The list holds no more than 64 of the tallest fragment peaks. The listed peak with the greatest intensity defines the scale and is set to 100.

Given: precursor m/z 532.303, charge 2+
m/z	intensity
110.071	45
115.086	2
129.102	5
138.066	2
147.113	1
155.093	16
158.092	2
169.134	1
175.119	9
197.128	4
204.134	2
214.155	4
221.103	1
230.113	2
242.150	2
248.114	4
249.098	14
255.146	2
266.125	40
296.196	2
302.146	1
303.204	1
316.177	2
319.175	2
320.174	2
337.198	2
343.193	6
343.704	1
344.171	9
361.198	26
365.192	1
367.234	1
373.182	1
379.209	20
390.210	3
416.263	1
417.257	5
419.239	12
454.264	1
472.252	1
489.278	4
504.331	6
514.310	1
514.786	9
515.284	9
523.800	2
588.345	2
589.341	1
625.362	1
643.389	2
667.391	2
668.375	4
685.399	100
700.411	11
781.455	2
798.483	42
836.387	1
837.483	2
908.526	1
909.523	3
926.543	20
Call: HQIPVVASGR (0.99)
Chemical formula: C46H78N16O13; Intensity explained: 75%; Bond coverage: 8 of 9; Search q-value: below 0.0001; Protein match: Amino-acid N-acetyltransferase (Amuc_2178, B2UPV7); Protein positions: 91-100; Neutral mass: 1062.591 Da
Peaks accounted for:
110.071  immonium H
158.092  y(1)-17
169.134  internal-PV-28
175.119  y(1)
197.128  internal-PV
214.155  internal-QI-28
242.150  internal-QI
248.114  b(2)-18
249.098  b(2)-17
266.125  b(2)
296.196  internal-PVV
302.146  y(3)-17
319.175  y(3)
361.198  b(3)-18
367.234  internal-PVVA
373.182  y(4)-17
379.209  b(3)
390.210  y(4)
454.264  internal-PVVAS
472.252  y(5)-17
489.278  y(5)
588.345  y(6)
667.391  y(7)-18
668.375  y(7)-17
685.399  y(7)
781.455  y(8)-17
798.483  y(8)
908.526  y(9)-18
909.523  y(9)-17
926.543  y(9)

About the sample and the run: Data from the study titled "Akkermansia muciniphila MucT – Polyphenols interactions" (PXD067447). Biological source: Akkermansia muciniphila ATCC BAA-835. Conditions of this sample: strain: MucT (ATCC BAA-835); material: cells; medium: basal medium; treatment: vehicle control; time: 21 h. The protease here was trypsin. Data were collected with HCD fragmentation on Orbitrap Exploris 480.